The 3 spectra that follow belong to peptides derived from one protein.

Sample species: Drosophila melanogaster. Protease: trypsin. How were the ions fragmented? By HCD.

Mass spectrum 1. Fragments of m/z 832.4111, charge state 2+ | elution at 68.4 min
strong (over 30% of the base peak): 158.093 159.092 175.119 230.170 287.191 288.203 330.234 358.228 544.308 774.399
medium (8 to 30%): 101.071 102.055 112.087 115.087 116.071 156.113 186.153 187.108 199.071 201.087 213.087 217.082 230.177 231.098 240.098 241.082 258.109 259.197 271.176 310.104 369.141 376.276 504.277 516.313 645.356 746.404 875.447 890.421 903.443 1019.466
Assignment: (+229.16)-GAWTEEQESELR
Estimated probability: 99%
Fragment ions:
y1+	175.119
y2+	288.203
y4+	504.277
y7+	890.421
y8+	1019.466
b1+	287.191
b2+	358.228
b3+	544.308
b4+	645.356
b5+	774.399
b6+	903.443
y1-NH3+	158.093
y2-NH3+	271.176
a1+	259.197
a2+	330.234
a3+	516.313
a5+	746.404
a6+	875.447
internal ES-H2O	199.071
internal TE-H2O	213.087
internal ES	217.082
internal TE	231.098
internal EQ-H2O	240.098
internal EQ	258.109
imm. Q	101.071
imm. E	102.055
imm. R-NH3	112.087
imm. W	159.092
intact tag	230.170

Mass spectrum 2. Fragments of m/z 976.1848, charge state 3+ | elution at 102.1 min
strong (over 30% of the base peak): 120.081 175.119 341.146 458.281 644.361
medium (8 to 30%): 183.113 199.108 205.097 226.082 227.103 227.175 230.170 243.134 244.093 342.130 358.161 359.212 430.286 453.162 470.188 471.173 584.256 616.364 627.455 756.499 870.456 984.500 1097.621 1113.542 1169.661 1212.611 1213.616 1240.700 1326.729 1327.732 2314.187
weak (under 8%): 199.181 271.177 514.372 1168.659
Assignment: (+229.16)-EVWPENEVFGAISAAPEDELLLLR
Estimated probability: 99%
Fragment ions:
y1+	175.119
y4+	514.372
y5+	627.455
y6+	756.499
y9+	1097.621
y10+	1168.659
y12+	1326.729
b1+	359.212
b2+	458.281
b3+	644.361
b5+	870.456
b6+	984.500
b7+	1113.542
b8+	1212.611
y2-NH3+	271.177
a2+	430.286
a3+	616.364
internal PE-CO	199.108
internal LL-CO	199.181
internal FG	205.097
internal EN-H2O	226.082
internal PE	227.103
internal LL	227.175
internal EL	243.134
internal EN	244.093
internal PEN	341.146
internal PED	342.130
internal DEL	358.161
internal PENE	470.188
internal PEDE	471.173
internal PEDEL	584.256
imm. F	120.081
intact tag	230.170
y10+ isotope	1169.661
b8+ isotope	1213.616
y12+ isotope	1327.732

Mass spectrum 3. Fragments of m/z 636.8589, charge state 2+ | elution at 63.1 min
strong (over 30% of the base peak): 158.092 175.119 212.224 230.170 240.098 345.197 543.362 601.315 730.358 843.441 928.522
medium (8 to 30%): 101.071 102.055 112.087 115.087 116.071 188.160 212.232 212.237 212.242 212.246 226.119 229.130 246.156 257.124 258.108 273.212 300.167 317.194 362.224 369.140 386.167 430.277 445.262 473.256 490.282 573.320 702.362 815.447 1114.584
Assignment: (+229.16)-DQQELLAAR
Estimated probability: 99%
Fragment ions:
y1+	175.119
y2+	246.156
y3+	317.194
y4+	430.277
y5+	543.362
y8+	928.522
b1+	345.197
b2+	473.256
b3+	601.315
b4+	730.358
b5+	843.441
y1-NH3+	158.092
y2-NH3+	229.130
y3-NH3+	300.167
a2+	445.262
a3+	573.320
a4+	702.362
a5+	815.447
internal QE-H2O	240.098
internal QQ	257.124
internal QE	258.108
internal QQE	386.167
imm. Q	101.071
imm. E	102.055
imm. R-NH3	112.087
intact tag	230.170

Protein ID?
TIM2 protein (timeout, Q9NAX2).

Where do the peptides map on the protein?
DQQELLAAR (248-256), EVWPENEVFGAISAAPEDELLLLR (624-647), GAWTEEQESELR (825-836).

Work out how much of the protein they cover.
Out of 1384 residues, 45; that is 3%.